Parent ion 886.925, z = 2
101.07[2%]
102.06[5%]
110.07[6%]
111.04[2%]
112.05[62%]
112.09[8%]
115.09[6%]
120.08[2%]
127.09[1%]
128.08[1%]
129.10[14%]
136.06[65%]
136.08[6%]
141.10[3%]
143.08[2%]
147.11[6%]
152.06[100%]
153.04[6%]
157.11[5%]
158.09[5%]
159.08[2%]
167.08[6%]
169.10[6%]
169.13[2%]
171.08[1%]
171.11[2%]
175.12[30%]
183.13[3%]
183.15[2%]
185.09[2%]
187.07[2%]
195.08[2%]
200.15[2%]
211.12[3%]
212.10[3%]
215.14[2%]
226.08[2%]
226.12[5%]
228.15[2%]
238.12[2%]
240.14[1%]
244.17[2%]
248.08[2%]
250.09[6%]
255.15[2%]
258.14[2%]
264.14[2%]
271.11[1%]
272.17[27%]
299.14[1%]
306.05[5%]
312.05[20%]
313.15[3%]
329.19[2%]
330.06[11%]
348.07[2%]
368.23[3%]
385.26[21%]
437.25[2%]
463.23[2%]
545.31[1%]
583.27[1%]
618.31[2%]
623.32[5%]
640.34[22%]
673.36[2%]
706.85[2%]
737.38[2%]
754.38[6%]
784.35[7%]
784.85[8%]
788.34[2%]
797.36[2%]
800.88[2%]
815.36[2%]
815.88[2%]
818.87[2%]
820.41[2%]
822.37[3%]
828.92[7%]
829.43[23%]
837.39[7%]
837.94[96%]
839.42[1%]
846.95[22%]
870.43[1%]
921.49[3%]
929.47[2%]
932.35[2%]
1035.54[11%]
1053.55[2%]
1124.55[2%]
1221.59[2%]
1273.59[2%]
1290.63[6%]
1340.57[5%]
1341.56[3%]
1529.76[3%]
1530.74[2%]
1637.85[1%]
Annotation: y1 175.12, y3 385.26, b2 228.15, b6 640.34, b7 754.38, b12 1221.59, y1-H2O 157.11, y1-NH3 158.09, y3-NH3 368.23, y9-H3PO4 921.49, y10-H3PO4 1035.54, b2-NH3 211.12, b6-NH3 623.32, b13-H3PO4 1290.63, a2 200.15, p-H3PO4++ 837.94, imm(R-NH3) 112.09
Proposed peptides:
1) RAPLSDNPNAANS[+79.9663]PLR [90%]
Matched intensity: 29% | Bond coverage: 6 of 15 | Observed mass: 1771.835 Da | Order taken from the database: R1-A2, P3-D6, P8-N12, P14-L15

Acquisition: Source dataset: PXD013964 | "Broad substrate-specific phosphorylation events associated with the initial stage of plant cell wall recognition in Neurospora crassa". Taxonomy: Neurospora crassa. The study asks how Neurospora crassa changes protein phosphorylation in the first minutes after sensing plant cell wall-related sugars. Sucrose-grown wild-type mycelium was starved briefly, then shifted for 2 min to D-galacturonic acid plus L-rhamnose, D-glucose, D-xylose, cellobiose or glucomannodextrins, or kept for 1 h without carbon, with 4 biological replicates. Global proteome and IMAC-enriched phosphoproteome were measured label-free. Sample details: strain: FGSC 2489; genotype: wild type; medium: Vogel's salts, pre-grown on 2% sucrose; treatment: D-xylose; dose: 2 mM; time: 2 minute; extract: IMAC phosphopeptide enrichment. Enzyme used for proteolysis: trypsin. The mass spectrometer used for acquisition was Q Exactive.